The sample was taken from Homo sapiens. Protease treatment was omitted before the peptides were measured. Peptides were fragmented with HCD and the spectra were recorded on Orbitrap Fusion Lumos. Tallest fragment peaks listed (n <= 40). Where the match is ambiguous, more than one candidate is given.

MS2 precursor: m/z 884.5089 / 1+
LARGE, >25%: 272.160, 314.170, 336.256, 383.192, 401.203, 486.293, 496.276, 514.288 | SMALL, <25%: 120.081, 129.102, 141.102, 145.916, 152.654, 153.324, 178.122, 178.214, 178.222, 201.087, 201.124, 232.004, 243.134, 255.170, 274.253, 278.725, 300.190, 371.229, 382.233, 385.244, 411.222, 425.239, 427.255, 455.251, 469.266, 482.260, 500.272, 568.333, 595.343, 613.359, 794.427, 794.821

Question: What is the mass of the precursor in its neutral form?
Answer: 883.502 Da, obtained as 1 × (m/z − 1.00728).

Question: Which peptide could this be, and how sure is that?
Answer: SLAELVPGV (99%)

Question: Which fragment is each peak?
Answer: 201.087 int. AE, 201.124 b2, 243.134 int. EL, 272.160 b3, 314.170 int. LAE, 371.229 y4, 383.192 b4-H2O, 401.203 b4, 427.255 int. LAEL, 486.293 a5, 496.276 b5-H2O, 514.288 b5, 595.343 b6-H2O, 613.359 b6

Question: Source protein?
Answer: Intraflagellar transport protein 140 homolog (IFT140, Q96RY7), residues 561 to 569.

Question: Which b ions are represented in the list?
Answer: b2, b3, b4, b5 and b6.

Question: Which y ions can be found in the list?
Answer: y4.

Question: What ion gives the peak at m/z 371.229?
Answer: The identity of the m/z 371.229 peak is y4: the last 4 residues (VPGV), charge 1+.